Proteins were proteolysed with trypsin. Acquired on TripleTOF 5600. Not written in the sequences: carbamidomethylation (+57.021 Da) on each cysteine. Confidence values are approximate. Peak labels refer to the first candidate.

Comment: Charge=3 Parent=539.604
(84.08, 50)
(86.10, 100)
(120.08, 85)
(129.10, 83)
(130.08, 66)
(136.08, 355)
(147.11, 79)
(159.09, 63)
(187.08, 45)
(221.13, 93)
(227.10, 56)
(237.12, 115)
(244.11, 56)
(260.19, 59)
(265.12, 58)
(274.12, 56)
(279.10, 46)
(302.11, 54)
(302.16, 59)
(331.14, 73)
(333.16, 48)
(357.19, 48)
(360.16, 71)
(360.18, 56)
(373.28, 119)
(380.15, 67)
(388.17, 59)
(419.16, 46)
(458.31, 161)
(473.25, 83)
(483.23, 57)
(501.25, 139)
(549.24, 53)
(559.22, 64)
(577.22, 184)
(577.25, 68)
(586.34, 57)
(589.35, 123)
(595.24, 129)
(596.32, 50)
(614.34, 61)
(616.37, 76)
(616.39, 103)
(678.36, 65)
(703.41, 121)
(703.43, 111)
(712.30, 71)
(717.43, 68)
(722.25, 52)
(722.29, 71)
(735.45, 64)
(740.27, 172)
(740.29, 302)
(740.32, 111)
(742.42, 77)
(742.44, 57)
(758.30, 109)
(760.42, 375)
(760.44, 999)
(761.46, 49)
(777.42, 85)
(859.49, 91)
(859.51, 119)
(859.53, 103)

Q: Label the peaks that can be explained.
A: 84.08 (immonium K-NH3), 86.10 (immonium L/I), 129.10 (y1-H2O), 130.08 (y1-NH3), 136.08 (immonium Y), 147.11 (y1), 159.09 (immonium W), 244.11 (int. GW), 260.19 (y2), 279.10 (int. YD), 331.14 (int. SGW), 373.28 (y3), 380.15 (int. TYD), 388.17 (int. GSGW), 577.22 (b6-H2O), 595.24 (b6), 616.37 (y5), 703.41 (y6), 740.29 (b7-H2O), 742.42 (y7-H2O), 758.30 (b7), 760.44 (y7), 859.51 (y8)

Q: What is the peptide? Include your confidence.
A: GGTYDTYVGSGWLIK (99%)

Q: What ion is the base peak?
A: m/z 760.44 corresponds to y7, i.e. the last 7 residues (GSGWLIK), charge 1+.

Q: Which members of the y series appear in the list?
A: y1, y2, y3, y5, y6, y7 and y8.

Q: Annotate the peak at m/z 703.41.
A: m/z 703.41 represents y6, namely the last 6 residues (SGWLIK), charge 1+.

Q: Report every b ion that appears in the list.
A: b6 and b7.